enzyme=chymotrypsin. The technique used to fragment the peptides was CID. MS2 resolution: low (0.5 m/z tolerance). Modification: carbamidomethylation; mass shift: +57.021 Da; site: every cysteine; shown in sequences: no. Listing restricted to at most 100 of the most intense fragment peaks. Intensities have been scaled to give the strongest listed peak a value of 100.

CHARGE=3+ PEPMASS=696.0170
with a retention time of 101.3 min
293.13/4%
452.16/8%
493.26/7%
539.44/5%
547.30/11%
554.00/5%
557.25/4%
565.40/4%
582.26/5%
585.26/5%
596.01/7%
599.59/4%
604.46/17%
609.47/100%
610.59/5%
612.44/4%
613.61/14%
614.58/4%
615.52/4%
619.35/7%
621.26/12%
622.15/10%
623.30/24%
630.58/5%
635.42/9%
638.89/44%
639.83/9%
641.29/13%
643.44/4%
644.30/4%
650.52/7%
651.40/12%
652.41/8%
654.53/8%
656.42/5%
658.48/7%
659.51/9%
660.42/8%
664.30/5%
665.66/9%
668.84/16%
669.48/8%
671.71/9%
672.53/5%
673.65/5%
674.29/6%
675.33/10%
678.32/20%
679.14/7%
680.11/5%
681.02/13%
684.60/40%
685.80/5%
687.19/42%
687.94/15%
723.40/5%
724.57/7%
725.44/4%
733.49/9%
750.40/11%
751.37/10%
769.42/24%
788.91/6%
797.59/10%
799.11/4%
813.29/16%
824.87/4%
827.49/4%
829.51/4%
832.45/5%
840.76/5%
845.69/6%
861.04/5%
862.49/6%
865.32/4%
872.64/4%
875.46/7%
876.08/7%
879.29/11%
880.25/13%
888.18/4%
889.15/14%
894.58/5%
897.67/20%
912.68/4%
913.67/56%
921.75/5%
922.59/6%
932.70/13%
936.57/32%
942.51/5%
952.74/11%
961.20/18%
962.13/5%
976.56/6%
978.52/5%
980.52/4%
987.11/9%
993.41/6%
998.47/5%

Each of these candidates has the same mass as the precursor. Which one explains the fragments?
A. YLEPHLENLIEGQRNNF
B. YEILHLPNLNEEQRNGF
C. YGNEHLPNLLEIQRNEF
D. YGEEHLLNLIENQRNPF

Candidate B. How many b and y ions match? 6 for A, 23 for B, 6 for C and 7 for D.

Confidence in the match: 0.99
What each peak is:
493.26 y4
621.26 y5
750.40 y6
879.29 y7
993.41 y8
659.51 y11 2+
897.67 y15 2+
293.13 b2
656.42 b5
769.42 b6
980.52 b8
547.30 b9 2+
604.46 b10 2+
668.84 b11 2+
733.49 b12 2+
797.59 b13 2+
932.70 b15 2+
961.20 b16 2+